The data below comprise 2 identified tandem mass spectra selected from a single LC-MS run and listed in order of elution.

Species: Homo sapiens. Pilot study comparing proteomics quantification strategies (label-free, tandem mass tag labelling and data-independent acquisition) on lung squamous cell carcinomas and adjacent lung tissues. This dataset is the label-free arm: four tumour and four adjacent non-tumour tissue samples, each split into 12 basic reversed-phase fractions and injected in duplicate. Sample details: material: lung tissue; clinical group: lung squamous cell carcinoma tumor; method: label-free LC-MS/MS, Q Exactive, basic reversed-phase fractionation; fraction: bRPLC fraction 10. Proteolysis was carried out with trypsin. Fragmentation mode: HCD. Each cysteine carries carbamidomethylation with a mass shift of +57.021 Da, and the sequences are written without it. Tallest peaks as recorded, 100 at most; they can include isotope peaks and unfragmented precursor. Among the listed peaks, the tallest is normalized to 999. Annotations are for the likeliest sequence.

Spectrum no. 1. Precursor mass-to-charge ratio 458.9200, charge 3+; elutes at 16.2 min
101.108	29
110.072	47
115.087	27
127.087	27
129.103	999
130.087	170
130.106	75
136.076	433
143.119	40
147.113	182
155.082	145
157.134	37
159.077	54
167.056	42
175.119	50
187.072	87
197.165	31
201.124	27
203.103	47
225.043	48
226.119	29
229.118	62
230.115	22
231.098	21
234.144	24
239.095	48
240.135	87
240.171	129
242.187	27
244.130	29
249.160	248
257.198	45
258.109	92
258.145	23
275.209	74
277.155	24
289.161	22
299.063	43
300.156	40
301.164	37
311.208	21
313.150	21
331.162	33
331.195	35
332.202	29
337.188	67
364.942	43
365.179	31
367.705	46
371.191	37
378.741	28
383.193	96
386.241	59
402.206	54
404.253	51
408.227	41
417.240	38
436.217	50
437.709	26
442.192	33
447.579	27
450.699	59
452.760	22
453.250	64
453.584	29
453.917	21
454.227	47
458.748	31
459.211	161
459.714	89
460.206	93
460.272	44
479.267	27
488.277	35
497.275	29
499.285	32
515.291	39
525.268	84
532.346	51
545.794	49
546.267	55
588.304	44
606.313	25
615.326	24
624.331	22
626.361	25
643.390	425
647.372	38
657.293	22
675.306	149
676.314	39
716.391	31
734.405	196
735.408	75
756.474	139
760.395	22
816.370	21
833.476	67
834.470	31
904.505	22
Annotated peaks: 147.113 [y1+ +K] | 275.209 [y2+ +K] | 404.253 [y3+ +E] | 532.346 [y4+ +K] | 647.372 [y5+ +D] | 734.405 [y6+ +S] | 367.705 [y6++] | 833.476 [y7+ +V] | 417.240 [y7++] | 904.505 [y8+ +A] | 452.760 [y8++] | 488.277 [y9++ +A] | 545.794 [y10++ +D] | 129.103 [y1-H2O+] | 130.087 [y1-NH3+] | 386.241 [y3-H2O+] | 716.391 [y6-H2O+] | 479.267 [y9-H2O++] | 383.193 [b3-NH3+] | 454.227 [b4-NH3+] | 525.268 [b5-NH3+] | 624.331 [b6-NH3+] | 606.313 [b11-NH3++] | 257.198 [a2+] | 453.250 [parent-NH3+++] | 240.135 [AVS-H2O internal] | 258.109 [DAA internal] | 258.145 [AVS internal] | 300.156 [IDA internal] | 313.150 [SDK-H2O internal] | 331.162 [SDK internal] | 371.191 [IDAA internal] | 460.206 [SDKE internal] | 101.108 [immonium K] | 130.106 [y1-H2O+ 13C] | 453.584 [parent-NH3+++ 13C] | 453.917 [parent-NH3+++ 13C2] | 735.408 [y6+ 13C]
Candidate peptides:
- (+43.01)-KIDAAVSDKEKK: 90%
Theoretical neutral mass: 1373.7514 Da
Cleavages seen: 10 of 11
Species: Homo sapiens

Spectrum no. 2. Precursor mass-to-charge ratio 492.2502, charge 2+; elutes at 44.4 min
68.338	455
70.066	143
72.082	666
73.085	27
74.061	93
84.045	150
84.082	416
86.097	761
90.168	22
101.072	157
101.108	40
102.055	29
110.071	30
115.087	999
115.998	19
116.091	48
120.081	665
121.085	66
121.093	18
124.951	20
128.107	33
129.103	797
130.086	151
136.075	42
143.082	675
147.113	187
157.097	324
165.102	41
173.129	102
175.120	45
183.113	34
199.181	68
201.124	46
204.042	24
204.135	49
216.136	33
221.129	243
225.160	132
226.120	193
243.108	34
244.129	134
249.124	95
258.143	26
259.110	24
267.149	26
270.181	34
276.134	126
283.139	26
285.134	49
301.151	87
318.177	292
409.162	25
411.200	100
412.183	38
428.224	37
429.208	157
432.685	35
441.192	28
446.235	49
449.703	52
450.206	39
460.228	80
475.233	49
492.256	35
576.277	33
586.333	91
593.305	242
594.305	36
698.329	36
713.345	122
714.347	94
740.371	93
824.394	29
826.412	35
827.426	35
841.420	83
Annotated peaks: 147.113 [y1+ +K] | 204.135 [y2+ +G] | 318.177 [y3+ +N] | 446.235 [y4+ +Q] | 593.305 [y5+ +F] | 740.371 [y6+ +F] | 841.420 [y7+ +T] | 143.082 [b1+ +(+43.01)-V] | 244.129 [b2+ +T] | 129.103 [y1-H2O+] | 130.086 [y1-NH3+] | 301.151 [y3-NH3+] | 428.224 [y4-H2O+] | 429.208 [y4-NH3+] | 576.277 [y5-NH3+] | 824.394 [y7-NH3+] | 226.120 [b2-H2O+] | 115.087 [a1+] | 216.136 [a2+] | 221.129 [TF-CO internal] | 243.108 [QN internal] | 249.124 [TF internal] | 276.134 [FQ internal] | 72.082 [immonium V] | 74.061 [immonium T] | 84.045 [immonium Q-NH3] | 84.082 [immonium K-NH3] | 101.072 [immonium Q] | 101.108 [immonium K] | 120.081 [immonium F] | 73.085 [immonium V 13C] | 116.091 [a1+ 13C] | 121.085 [immonium F 13C] | 594.305 [y5+ 13C]
Candidate peptides:
- (+43.01)-VTFFQNGK: 99%
Theoretical neutral mass: 982.4872 Da
Cleavages seen: 7 of 7